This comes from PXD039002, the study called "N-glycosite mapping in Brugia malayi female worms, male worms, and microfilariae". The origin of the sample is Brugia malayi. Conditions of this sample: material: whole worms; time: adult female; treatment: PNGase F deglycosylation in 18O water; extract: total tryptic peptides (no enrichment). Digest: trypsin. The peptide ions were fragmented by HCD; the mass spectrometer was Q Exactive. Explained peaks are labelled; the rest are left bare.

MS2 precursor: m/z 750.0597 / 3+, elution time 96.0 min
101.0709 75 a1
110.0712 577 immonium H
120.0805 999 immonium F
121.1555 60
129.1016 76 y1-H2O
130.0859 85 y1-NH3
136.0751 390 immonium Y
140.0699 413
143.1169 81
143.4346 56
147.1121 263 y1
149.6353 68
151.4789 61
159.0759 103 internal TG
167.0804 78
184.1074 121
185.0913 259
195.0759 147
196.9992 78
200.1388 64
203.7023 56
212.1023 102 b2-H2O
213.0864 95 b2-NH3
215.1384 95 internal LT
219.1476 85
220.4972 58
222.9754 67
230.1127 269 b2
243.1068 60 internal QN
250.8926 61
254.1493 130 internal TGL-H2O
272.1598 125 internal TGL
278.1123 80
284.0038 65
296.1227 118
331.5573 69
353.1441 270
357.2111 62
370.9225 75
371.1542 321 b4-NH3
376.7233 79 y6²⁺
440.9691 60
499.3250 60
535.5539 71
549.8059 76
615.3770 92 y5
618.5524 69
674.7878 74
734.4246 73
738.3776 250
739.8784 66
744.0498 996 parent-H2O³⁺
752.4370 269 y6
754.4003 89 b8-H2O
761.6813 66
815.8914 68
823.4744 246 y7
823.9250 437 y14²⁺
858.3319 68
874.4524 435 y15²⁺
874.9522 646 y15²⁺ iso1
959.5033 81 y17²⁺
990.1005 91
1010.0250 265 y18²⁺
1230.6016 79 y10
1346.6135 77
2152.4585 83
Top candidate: QTTGLTGLFVDEYAHQNLLK
Confidence in the match: probable
Not ruled out: none close
Modified residues: none
Formula: C101H158N26O32
Monoisotopic mass: 2247.1535 Da
Mass error: +1.7 ppm
Matched intensity: 66%
Neutral mass: 2247.157 Da
Residues whose order the peaks leave open: Q1-T2, G4-L5, G7-V10, D11-Y13, Q16-L19